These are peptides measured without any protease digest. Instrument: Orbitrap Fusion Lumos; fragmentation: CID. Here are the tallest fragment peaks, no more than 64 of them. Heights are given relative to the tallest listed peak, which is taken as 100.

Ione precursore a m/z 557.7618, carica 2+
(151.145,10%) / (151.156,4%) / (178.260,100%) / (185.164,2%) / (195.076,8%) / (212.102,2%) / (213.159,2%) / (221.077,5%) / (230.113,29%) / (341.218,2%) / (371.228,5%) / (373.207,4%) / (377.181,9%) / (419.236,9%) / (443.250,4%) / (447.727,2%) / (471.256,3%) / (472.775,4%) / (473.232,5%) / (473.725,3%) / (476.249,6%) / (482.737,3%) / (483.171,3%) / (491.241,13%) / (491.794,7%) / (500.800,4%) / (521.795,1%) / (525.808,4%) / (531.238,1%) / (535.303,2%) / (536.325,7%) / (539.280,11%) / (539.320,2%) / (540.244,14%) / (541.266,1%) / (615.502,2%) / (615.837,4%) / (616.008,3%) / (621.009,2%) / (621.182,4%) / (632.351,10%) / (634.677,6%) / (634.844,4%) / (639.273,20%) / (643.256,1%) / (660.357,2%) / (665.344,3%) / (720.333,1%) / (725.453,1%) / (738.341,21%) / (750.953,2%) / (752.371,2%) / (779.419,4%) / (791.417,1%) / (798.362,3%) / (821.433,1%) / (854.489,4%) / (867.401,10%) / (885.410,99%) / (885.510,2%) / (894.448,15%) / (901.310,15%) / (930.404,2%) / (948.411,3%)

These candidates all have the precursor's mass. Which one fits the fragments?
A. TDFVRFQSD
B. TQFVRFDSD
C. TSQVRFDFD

B

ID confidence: secure
Explained peaks: 221.077: y2, 483.171: y4, 639.273: y5, 738.341: y6, 885.410: y7, 230.113: b2, 377.181: b3, 476.249: b4, 632.351: b5, 779.419: b6, 894.448: b7, 447.727: b7++, 491.241: b8++, 720.333: y6-H2O, 867.401: y7-H2O, 212.102: b2-H2O